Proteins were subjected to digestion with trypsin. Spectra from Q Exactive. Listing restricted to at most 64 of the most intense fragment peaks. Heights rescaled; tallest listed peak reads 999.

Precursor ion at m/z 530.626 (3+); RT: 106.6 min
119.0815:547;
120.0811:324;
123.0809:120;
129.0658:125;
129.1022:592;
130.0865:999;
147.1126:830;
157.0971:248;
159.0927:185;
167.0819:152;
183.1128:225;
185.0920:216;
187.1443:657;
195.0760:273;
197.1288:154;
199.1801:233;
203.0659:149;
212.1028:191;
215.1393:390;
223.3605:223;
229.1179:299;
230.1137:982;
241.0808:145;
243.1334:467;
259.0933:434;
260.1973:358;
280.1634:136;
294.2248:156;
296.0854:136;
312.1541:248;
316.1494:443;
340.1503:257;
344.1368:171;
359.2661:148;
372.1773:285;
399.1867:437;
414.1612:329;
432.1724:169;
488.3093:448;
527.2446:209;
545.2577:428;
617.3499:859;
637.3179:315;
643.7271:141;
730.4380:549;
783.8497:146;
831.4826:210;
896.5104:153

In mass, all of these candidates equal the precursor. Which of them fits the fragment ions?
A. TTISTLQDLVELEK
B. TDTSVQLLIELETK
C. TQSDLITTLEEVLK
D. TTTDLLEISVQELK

C. Matching the b and y ions to the spectrum gives 3 for A, 1 for B, 10 for C and 2 for D.

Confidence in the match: 0.99
Peak annotations: y1 +K (147.1126); y2 +L (260.1973); y3 +V (359.2661); y4 +E (488.3093); y5 +E (617.3499); y6 +L (730.4380); y7 +T (831.4826); b2 +TQ (230.1137); b4 +SD (432.1724); b5 +L (545.2577); y1-H2O (129.1022); y1-NH3 (130.0865); b2-H2O (212.1028); b4-H2O (414.1612); b5-H2O (527.2446); int(IT-CO) (187.1443); int(IT-H2O) (197.1288); int(SD) (203.0659); int(IT) (215.1393); int(DL) (229.1179); int(EE-H2O) (241.0808); int(LE) (243.1334); int(EE) (259.0933); int(SDL) (316.1494); int(LEE) (372.1773)